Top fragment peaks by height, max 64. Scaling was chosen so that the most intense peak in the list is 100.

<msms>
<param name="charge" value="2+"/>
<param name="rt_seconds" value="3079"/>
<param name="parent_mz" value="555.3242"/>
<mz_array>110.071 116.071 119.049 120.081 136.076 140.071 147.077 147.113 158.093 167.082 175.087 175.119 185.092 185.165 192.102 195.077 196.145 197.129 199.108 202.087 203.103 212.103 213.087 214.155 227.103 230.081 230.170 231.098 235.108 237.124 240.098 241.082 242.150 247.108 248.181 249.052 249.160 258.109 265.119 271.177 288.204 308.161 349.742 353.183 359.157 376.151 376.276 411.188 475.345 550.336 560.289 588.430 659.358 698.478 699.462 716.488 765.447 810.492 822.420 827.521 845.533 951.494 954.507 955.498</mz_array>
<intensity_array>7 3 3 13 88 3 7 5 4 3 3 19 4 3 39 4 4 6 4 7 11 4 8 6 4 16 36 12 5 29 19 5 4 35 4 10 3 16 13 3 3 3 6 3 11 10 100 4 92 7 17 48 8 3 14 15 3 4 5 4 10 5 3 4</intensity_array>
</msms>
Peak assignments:
136.076,imm. Y
203.103,internal TE-CO
213.087,internal TE-H2O
214.155,internal QL-CO
230.170,whole tag
231.098,internal TE
237.124,a2
240.098,internal EQ-H2O
242.150,internal QL
247.108,b2-H2O
258.109,internal EQ
265.119,b2
359.157,internal TEQ
376.151,b3-H2O
376.276,y1
475.345,y2
588.430,y3
698.478,y4-H2O
699.462,y4-NH3
716.488,y4
827.521,y5-H2O
845.533,y5
Call: YTEQLVK(tmt) (prob. 99%)
Calculated monoisotopic mass: 1108.6331 Da; Bonds covered: 5 of 6; Order not shown by the fragments: Y1-T2

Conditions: The sample under study is from Drosophila melanogaster. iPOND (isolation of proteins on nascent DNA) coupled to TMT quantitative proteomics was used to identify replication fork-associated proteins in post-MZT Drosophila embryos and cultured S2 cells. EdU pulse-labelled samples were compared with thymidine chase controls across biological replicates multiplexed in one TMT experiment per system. The sample: extract: iPOND streptavidin pull-down of EdU-labelled nascent chromatin; multiplexed conditions: EdU pulse and thymidine chase replicates. Protein digestion was performed with trypsin. Spectra were acquired by HCD fragmentation.